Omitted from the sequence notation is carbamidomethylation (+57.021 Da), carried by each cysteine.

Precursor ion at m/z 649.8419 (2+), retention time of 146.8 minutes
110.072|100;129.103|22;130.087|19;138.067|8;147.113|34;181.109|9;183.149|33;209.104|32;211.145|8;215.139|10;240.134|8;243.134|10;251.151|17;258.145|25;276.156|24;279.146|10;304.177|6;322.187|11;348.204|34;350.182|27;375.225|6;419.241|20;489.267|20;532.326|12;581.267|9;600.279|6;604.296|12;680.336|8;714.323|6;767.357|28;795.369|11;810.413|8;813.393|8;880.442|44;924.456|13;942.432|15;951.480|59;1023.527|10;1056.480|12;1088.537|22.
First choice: PLHALYDNVEK, probability 0.99
Mods: none | Molecular formula: C59H91N15O18 | Calculated monoisotopic mass: 1297.6667 Da | Share of listed intensity explained: 80% | Protein match: Asparagine synthetase [glutamine-hydrolyzing] (ASNS, P08243) | Position in protein: 211-221 | Organism: Homo sapiens | Precursor neutral mass: 1297.669 Da | Stretches of unproven order: P1-L2
Peak labels:
110.072: imm(H)
129.103: y1-H2O
130.087: y1-NH3
147.113: y1
181.109: internal-HA-CO
183.149: a2
209.104: internal-HA
211.145: b2
251.151: internal-LH
258.145: y2-H2O
276.156: y2
322.187: internal-LHA
348.204: b3
375.225: y3
419.241: b4
489.267: y4
532.326: b5
604.296: y5
767.357: y6
810.413: b7
880.442: y7
924.456: b8
951.480: y8
1023.527: b9
1088.537: y9

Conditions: The sample analysed here came from Homo sapiens. Recorded for this sample: strain: HEK293T; material: cells; method: Q Exactive, data-dependent MS/MS. Peptides were fragmented with HCD.